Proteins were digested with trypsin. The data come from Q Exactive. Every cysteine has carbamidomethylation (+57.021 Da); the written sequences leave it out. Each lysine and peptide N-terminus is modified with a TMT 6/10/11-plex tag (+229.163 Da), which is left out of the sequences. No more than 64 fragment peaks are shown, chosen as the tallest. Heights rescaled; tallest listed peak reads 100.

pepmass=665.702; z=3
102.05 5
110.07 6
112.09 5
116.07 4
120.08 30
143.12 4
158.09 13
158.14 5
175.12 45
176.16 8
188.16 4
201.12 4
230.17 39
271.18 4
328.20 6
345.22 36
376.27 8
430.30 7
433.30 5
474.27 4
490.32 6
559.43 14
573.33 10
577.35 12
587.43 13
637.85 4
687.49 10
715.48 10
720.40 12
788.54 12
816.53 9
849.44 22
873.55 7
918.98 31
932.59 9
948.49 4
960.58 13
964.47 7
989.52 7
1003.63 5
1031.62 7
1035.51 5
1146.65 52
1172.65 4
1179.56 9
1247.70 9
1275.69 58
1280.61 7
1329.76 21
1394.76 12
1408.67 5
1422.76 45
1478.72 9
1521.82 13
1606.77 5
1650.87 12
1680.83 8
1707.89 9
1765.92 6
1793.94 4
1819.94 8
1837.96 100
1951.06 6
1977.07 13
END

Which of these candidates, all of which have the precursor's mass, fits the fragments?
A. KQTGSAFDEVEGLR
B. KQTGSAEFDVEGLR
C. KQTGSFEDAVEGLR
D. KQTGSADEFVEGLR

Answer: D
Ion types: b and y; matched: 19 for A, 19 for B, 17 for C and 23 for D.

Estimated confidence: 99%
Annotation: 1275.69 b8, 1146.65 b7, 175.12 y1, 1422.76 b9, 230.17 whole tag, 345.22 y3, 120.08 imm(F), 849.44 y7, 559.43 a1, 587.43 b1, 1521.82 b10, 158.09 y1-NH3, 960.58 b5, 788.54 a3, 1650.87 b11, 720.40 y6, 1394.76 a9, 573.33 y5, 715.48 b2, 687.49 a2, 1707.89 b12, 932.59 a5, 1179.56 y11, 1247.70 a8, 816.53 b3, 1031.62 b6, 1280.61 y12, 964.47 y8, 873.55 b4, 328.20 y3-NH3, 102.05 imm(E), 1408.67 y13, 112.09 imm(R-NH3), 1003.63 a6, 1035.51 y9, 474.27 y4, 271.18 y2-NH3